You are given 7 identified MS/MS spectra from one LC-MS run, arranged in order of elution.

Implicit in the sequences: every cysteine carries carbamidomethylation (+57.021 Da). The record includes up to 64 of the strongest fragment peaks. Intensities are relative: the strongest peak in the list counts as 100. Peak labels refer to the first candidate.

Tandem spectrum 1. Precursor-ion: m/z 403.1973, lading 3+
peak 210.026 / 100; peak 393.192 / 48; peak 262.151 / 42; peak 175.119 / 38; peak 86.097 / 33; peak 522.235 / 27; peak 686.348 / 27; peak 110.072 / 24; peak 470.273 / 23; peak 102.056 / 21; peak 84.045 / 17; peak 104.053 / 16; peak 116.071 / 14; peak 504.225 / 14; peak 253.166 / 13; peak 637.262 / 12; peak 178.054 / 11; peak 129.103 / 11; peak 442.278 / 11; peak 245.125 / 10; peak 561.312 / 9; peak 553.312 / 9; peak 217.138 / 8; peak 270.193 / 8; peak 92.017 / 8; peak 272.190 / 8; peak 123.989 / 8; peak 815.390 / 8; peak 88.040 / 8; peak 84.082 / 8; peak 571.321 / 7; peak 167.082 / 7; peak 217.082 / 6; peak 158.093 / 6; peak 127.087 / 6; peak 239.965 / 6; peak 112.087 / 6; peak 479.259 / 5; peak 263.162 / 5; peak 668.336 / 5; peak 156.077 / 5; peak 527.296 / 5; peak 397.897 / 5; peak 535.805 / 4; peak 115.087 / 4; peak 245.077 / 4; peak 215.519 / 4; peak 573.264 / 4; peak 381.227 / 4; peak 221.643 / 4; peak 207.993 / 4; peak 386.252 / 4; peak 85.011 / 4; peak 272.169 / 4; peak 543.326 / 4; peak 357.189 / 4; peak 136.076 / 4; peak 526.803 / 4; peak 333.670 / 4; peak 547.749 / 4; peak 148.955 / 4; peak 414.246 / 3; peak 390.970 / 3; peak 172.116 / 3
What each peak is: 175.119 y1+ | 262.151 y2+ | 393.192 y3+ | 522.235 y4+ | 637.262 y5+ | 547.749 y9++ | 270.193 b2+ | 470.273 b4+ | 571.321 b5+ | 686.348 b6+ | 815.390 b7+ | 158.093 y1-NH3+ | 245.125 y2-NH3+ | 504.225 y4-H2O+ | 253.166 b2-NH3+ | 127.087 b2-NH3++ | 553.312 b5-H2O+ | 668.336 b6-H2O+ | 442.278 a4+ | 543.326 a5+ | 217.082 int. TD | 245.077 int. DE | 357.189 int. RAE | 84.045 imm(E-H2O) | 86.097 imm(L/I) | 88.040 imm(D) | 102.056 imm(E) | 104.053 imm(M) | 112.087 imm(R-NH3)
Call: IRAETDEMSR (confident)
Modifications: none
Mass error: +3.1 ppm
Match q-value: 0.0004
Taxon: Candidatus Nitrospira

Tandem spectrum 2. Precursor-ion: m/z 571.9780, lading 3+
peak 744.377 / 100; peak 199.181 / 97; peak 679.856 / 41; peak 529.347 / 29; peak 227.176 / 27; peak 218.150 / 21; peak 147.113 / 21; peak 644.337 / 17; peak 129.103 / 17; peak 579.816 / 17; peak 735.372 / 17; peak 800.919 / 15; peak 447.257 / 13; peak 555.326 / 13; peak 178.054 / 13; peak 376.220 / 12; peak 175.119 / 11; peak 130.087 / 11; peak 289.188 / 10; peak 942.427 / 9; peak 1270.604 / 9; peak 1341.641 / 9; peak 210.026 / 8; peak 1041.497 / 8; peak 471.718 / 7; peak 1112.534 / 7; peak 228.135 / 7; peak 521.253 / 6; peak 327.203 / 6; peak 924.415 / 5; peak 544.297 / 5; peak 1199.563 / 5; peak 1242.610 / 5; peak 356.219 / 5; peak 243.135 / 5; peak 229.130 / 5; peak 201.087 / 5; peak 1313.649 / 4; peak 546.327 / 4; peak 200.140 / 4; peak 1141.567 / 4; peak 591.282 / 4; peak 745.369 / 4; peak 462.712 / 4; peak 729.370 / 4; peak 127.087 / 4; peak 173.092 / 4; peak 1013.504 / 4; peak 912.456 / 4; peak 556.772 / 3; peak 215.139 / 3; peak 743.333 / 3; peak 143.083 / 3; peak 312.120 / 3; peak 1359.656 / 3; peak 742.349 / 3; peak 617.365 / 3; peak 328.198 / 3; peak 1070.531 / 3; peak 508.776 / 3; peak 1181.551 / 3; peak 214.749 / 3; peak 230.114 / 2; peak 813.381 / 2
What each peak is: 147.113 y1+ | 218.150 y2+ | 289.188 y3+ | 376.220 y4+ | 447.257 y5+ | 546.327 y6+ | 617.365 y7+ | 508.776 y10++ | 544.297 y11++ | 579.816 y12++ | 644.337 y13++ | 679.856 y14++ | 744.377 y15++ | 800.919 y16++ | 227.176 b2+ | 356.219 b3+ | 129.103 y1-H2O+ | 130.087 y1-NH3+ | 200.140 y2-H2O+ | 735.372 y15-H2O++ | 199.181 a2+ | 143.083 int. AA | 173.092 int. EA-CO | 201.087 int. EA | 215.139 int. IE-CO | 230.114 int. ASA | 243.135 int. IE
Call: LIEAEAARDQAVASAAK (confident)
Modifications: none
Mass error: +3.8 ppm
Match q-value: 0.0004
Taxon: Candidatus Nitrospira

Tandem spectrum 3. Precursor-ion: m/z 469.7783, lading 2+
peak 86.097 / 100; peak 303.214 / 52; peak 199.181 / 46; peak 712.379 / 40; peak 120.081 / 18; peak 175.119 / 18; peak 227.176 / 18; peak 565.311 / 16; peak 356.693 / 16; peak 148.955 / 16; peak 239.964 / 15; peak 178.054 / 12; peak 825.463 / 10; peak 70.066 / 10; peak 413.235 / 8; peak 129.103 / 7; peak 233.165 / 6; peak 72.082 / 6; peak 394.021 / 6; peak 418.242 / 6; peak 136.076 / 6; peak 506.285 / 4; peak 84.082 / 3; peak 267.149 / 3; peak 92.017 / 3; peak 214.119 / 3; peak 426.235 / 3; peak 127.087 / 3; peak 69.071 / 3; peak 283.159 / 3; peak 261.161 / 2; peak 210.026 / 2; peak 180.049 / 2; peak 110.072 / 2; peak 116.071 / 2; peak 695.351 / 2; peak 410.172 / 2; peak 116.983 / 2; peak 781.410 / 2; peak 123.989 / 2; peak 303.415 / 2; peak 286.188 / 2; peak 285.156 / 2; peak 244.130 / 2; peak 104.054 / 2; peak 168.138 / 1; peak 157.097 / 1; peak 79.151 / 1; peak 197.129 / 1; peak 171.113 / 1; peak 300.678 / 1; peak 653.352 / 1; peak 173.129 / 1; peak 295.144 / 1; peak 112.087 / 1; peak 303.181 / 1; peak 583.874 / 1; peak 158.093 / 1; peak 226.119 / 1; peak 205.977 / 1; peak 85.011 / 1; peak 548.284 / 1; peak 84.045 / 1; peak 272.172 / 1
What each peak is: 175.119 y1+ | 303.214 y2+ | 418.242 y3+ | 565.311 y4+ | 283.159 y4++ | 712.379 y5+ | 356.693 y5++ | 825.463 y6+ | 413.235 y6++ | 227.176 b2+ | 158.093 y1-NH3+ | 286.188 y2-NH3+ | 548.284 y4-NH3+ | 695.351 y5-NH3+ | 199.181 a2+ | 233.165 int. LF-CO | 244.130 int. DK | 261.161 int. LF | 267.149 int. FF-CO | 295.144 int. FF | 410.172 int. FFD | 84.082 imm(K-NH3) | 86.097 imm(L/I) | 112.087 imm(R-NH3) | 120.081 imm(F)
Call: ILFFDKR (confident)
Modifications: none
Mass error: +3.7 ppm
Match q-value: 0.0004
Taxon: Candidatus Nitrospira

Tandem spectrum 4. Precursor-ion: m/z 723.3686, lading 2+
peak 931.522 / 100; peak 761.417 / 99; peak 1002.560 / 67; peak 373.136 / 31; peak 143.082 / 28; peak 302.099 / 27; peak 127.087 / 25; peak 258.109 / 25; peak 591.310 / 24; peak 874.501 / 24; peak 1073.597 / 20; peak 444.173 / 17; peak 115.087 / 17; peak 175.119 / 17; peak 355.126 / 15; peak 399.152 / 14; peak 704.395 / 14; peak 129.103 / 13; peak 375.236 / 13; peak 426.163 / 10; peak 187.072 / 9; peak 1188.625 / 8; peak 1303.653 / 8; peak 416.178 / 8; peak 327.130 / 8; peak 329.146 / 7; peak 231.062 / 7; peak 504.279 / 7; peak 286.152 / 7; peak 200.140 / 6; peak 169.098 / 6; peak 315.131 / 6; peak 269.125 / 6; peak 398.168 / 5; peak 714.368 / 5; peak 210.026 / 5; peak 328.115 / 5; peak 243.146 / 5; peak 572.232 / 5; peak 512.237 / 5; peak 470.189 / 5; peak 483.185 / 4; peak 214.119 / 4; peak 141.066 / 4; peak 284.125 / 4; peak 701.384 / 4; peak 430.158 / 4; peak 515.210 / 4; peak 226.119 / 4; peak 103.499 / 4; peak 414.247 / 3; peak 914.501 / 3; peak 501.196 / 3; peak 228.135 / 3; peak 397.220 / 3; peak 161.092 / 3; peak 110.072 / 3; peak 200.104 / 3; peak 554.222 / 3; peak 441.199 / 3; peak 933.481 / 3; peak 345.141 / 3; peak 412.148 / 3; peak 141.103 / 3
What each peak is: 175.119 y1+ | 375.236 y3+ | 504.279 y4+ | 591.310 y5+ | 704.395 y6+ | 761.417 y7+ | 874.501 y8+ | 931.522 y9+ | 1002.560 y10+ | 1073.597 y11+ | 1188.625 y12+ | 1303.653 y13+ | 143.082 b2+ | 258.109 b3+ | 373.136 b4+ | 444.173 b5+ | 515.210 b6+ | 572.232 b7+ | 914.501 y9-NH3+ | 355.126 b4-H2O+ | 426.163 b5-H2O+ | 554.222 b7-H2O+ | 115.087 a2+ | 345.141 a4+ | 416.178 a5+ | 714.368 precursor-H2O++ | 187.072 int. AD | 200.104 int. AAG | 228.135 int. GLG | 231.062 int. DD | 302.099 int. ADD | 315.131 int. DAAG
Call: AADDAAGLGLSESLR (confident)
Modifications: none
Mass error: +4.7 ppm
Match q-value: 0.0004
Taxon: Candidatus Nitrospira

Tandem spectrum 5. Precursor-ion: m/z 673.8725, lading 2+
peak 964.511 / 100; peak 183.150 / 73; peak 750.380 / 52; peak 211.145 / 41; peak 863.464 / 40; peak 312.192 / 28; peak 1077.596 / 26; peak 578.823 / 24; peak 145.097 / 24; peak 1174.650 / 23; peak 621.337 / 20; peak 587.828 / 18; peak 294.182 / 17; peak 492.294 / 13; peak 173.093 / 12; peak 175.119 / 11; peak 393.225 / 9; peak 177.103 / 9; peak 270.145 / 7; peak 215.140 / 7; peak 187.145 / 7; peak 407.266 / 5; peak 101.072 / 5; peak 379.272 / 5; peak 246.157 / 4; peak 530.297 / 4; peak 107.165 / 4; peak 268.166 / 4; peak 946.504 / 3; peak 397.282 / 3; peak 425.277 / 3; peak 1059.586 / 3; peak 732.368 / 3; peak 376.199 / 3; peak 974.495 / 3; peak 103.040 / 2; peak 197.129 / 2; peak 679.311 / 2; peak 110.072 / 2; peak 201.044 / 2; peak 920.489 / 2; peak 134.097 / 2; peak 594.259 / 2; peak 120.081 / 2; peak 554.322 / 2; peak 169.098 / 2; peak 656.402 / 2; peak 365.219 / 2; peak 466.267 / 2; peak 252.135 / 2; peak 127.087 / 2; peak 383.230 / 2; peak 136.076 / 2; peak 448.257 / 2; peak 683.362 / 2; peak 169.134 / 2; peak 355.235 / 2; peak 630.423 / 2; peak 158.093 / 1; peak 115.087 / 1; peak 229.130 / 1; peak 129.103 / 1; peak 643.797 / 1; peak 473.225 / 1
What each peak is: 175.119 y1+ | 246.157 y2+ | 393.225 y3+ | 492.294 y4+ | 621.337 y5+ | 750.380 y6+ | 863.464 y7+ | 964.511 y8+ | 1077.596 y9+ | 1174.650 y10+ | 587.828 y10++ | 173.093 b2+ | 270.145 b3+ | 383.230 b4+ | 158.093 y1-NH3+ | 229.130 y2-NH3+ | 376.199 y3-NH3+ | 732.368 y6-H2O+ | 946.504 y8-H2O+ | 1059.586 y9-H2O+ | 530.297 y9-H2O++ | 578.823 y10-H2O++ | 252.135 b3-H2O+ | 365.219 b4-H2O+ | 466.267 b5-H2O+ | 145.097 a2+ | 355.235 a4+ | 169.098 int. AP | 183.150 int. PL-CO | 187.145 int. LT-CO | 197.129 int. LT-H2O | 211.145 int. PL | 215.140 int. LT | 294.182 int. PLT-H2O | 312.192 int. PLT | 425.277 int. PLTI | 473.225 int. TIEE | 554.322 int. PLTIE | 683.362 int. PLTIEE | 120.081 imm(F)
Call: TAPLTIEEVFAR (confident)
Modifications: none
Mass error: +4.7 ppm
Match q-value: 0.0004
Taxon: Candidatus Nitrospira

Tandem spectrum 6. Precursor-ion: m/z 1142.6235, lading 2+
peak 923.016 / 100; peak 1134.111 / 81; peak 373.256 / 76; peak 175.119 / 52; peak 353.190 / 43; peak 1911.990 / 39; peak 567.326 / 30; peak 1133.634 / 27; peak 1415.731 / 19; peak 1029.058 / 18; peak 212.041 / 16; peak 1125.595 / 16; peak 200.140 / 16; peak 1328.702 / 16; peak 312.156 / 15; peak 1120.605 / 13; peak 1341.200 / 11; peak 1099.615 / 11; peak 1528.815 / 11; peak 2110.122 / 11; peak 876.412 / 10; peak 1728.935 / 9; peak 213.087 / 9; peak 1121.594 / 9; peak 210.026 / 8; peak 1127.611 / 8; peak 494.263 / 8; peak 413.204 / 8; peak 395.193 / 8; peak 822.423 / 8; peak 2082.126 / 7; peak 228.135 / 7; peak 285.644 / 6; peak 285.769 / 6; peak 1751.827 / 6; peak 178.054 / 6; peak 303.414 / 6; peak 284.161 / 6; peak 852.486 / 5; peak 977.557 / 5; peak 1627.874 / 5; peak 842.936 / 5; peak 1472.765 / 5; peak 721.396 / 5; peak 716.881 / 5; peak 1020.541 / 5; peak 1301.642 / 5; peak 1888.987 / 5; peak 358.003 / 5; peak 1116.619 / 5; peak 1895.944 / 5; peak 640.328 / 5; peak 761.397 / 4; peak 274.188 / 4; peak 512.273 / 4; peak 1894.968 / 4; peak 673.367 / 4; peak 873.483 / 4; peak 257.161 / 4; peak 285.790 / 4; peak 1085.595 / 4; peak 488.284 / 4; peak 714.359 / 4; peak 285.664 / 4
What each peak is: 175.119 y1+ | 274.188 y2+ | 373.256 y3+ | 488.284 y4+ | 673.367 y11++ | 716.881 y12++ | 873.483 y15++ | 923.016 y16++ | 1029.058 y18++ | 1085.595 y19++ | 228.135 b2+ | 640.328 b6+ | 852.486 b8+ | 1911.990 b17+ | 2110.122 b19+ | 257.161 y2-NH3+ | 1116.619 y9-NH3+ | 1328.702 y11-NH3+ | 1415.731 y12-NH3+ | 1528.815 y13-NH3+ | 1627.874 y14-NH3+ | 1728.935 y15-NH3+ | 1020.541 y18-NH3++ | 721.396 b7-H2O+ | 1894.968 b17-NH3+ | 200.140 a2+ | 2082.126 a19+ | 1134.111 precursor-NH3++ | 213.087 int. PD | 312.156 int. PDV | 413.204 int. PDVT | 512.273 int. PDVTV
Call: NLPDVTVLSPDRLNVYDVVR (confident)
Modifications: none
Mass error: +4.4 ppm
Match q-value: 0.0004
Taxon: Candidatus Nitrospira

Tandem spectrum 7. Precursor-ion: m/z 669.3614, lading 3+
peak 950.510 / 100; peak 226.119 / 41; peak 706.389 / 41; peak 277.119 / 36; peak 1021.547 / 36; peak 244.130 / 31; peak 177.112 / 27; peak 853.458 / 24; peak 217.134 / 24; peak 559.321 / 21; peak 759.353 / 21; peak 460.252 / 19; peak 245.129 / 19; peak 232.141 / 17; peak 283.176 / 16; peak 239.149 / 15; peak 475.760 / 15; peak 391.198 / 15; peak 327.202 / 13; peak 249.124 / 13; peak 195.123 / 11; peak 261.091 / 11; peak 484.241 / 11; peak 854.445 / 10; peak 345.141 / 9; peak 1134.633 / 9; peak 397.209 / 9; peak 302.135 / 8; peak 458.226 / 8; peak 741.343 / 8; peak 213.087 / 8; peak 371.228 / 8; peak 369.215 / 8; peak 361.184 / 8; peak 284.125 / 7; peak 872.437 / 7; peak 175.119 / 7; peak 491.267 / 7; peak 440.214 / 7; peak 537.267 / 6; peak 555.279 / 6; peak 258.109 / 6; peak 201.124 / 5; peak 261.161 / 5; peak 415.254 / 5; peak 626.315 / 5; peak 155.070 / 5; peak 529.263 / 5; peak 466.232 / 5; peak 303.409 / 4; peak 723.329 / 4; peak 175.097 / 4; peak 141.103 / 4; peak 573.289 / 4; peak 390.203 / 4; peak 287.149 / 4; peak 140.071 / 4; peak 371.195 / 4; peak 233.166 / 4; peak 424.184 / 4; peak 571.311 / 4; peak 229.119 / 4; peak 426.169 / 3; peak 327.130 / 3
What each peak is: 175.119 y1+ | 232.141 y2+ | 361.184 y3+ | 460.252 y4+ | 559.321 y5+ | 706.389 y6+ | 853.458 y7+ | 950.510 y8+ | 475.760 y8++ | 1021.547 y9+ | 1134.633 y10+ | 302.135 b3+ | 573.289 b6+ | 759.353 b8+ | 872.437 b9+ | 213.087 b2-H2O+ | 284.125 b3-H2O+ | 397.209 b4-H2O+ | 484.241 b5-H2O+ | 555.279 b6-H2O+ | 626.315 b7-H2O+ | 741.343 b8-H2O+ | 201.124 int. LS | 217.134 int. PF-CO | 229.119 int. DL | 245.129 int. PF | 258.109 int. AAD | 345.141 int. SAAD | 371.195 int. AADL | 491.267 int. PFFV
Call: ETALSAADLIAPFFVVEGR (confident)
Modifications: none
Mass error: +5.1 ppm
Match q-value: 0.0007
Taxon: Candidatus Nitrospira

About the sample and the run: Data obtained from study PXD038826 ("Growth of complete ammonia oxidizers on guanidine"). The sample under study is from Candidatus Nitrospira inopinata. Digested with trypsin. Spectra were recorded on Q Exactive HF using HCD fragmentation.